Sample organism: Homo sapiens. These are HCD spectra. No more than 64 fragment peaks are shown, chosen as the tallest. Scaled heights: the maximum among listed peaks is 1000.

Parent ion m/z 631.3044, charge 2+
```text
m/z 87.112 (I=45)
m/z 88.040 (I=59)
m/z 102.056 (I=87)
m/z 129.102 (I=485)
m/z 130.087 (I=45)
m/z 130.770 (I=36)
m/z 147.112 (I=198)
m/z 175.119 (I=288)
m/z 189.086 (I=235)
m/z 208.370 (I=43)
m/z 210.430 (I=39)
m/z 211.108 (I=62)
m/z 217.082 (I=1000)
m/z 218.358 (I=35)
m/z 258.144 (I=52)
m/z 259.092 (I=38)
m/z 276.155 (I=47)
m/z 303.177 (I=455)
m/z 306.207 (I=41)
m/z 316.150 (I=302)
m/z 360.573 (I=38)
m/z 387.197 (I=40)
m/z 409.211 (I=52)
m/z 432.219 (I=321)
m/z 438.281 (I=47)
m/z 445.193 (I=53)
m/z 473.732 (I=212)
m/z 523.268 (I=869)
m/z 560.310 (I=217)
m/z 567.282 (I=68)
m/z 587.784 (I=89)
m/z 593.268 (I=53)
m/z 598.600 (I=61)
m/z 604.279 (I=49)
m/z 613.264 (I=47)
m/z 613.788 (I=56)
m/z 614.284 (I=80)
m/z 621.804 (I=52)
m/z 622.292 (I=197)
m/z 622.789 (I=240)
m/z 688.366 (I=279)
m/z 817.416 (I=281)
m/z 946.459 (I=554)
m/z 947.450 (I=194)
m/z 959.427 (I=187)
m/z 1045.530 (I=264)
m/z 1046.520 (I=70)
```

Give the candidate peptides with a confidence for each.
SEVEEQKEQR
Certainty: near certain

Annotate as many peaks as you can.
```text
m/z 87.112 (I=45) n/a
m/z 88.040 (I=59) n/a
m/z 102.056 (I=87) Imm-E
m/z 129.102 (I=485) n/a
m/z 130.087 (I=45) n/a
m/z 130.770 (I=36) n/a
m/z 147.112 (I=198) n/a
m/z 175.119 (I=288) y1
m/z 189.086 (I=235) a2
m/z 208.370 (I=43) n/a
m/z 210.430 (I=39) n/a
m/z 211.108 (I=62) n/a
m/z 217.082 (I=1000) b2
m/z 218.358 (I=35) n/a
m/z 258.144 (I=52) internal-KE
m/z 259.092 (I=38) internal-EE
m/z 276.155 (I=47) n/a
m/z 303.177 (I=455) y2
m/z 306.207 (I=41) n/a
m/z 316.150 (I=302) b3
m/z 360.573 (I=38) n/a
m/z 387.197 (I=40) n/a
m/z 409.211 (I=52) y6(2+)
m/z 432.219 (I=321) y3
m/z 438.281 (I=47) n/a
m/z 445.193 (I=53) b4
m/z 473.732 (I=212) y7(2+)
m/z 523.268 (I=869) y8(2+)
m/z 560.310 (I=217) y4
m/z 567.282 (I=68) n/a
m/z 587.784 (I=89) y9(2+)
m/z 593.268 (I=53) n/a
m/z 598.600 (I=61) n/a
m/z 604.279 (I=49) n/a
m/z 613.264 (I=47) n/a
m/z 613.788 (I=56) n/a
m/z 614.284 (I=80) n/a
m/z 621.804 (I=52) n/a
m/z 622.292 (I=197) precursor-H2O(2+)
m/z 622.789 (I=240) precursor-NH3(2+)
m/z 688.366 (I=279) y5
m/z 817.416 (I=281) y6
m/z 946.459 (I=554) y7
m/z 947.450 (I=194) n/a
m/z 959.427 (I=187) b8
m/z 1045.530 (I=264) y8
m/z 1046.520 (I=70) n/a
```

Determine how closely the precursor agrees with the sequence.
With a calculated m/z of 631.3046, the error comes to -0.3 ppm.